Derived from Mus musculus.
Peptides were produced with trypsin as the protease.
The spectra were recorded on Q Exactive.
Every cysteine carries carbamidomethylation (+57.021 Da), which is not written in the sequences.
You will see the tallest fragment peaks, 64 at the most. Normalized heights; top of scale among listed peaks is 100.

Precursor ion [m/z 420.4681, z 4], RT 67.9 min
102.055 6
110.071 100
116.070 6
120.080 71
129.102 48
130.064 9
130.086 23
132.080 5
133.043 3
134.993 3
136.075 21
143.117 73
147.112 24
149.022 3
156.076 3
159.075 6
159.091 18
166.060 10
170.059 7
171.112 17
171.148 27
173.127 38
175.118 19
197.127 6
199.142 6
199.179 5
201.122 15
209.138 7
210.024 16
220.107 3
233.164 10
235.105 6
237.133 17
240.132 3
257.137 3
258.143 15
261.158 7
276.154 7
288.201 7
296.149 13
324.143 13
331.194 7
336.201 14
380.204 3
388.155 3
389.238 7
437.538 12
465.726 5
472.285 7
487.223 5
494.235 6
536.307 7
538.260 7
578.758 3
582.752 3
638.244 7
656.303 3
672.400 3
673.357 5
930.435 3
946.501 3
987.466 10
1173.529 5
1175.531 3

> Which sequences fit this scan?
AVVVHWGPCHFLEK (99%)

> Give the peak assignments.
- 102.055: E immonium
- 110.071: H immonium
- 120.080: F immonium
- 129.102: y1-18
- 130.086: y1-17
- 133.043: C(cam) immonium
- 143.117: a2
- 147.112: y1
- 159.091: W immonium
- 171.112: b2
- 171.148: int(VV-28)
- 199.142: int(VV)
- 209.138: int(VH-28)
- 233.164: int(FL-28)
- 237.133: int(VH)
- 258.143: y2-18
- 261.158: int(FL)
- 276.154: y2
- 296.149: int(HW-28)
- 324.143: int(HW)
- 336.201: int(VVH)
- 389.238: y3
- 437.538: y10^3+
- 465.726: y7^2+
- 494.235: y8^2+
- 536.307: y4
- 578.758: y9-17^2+
- 673.357: y5
- 930.435: y7
- 987.466: y8
- 1173.529: y9

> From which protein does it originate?
Signal peptide peptidase-like 2A (Sppl2a, Q9JJF9), residues 90 to 103.

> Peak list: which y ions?
y1, y2, y3, y4, y5, y7, y8, y9 and y10.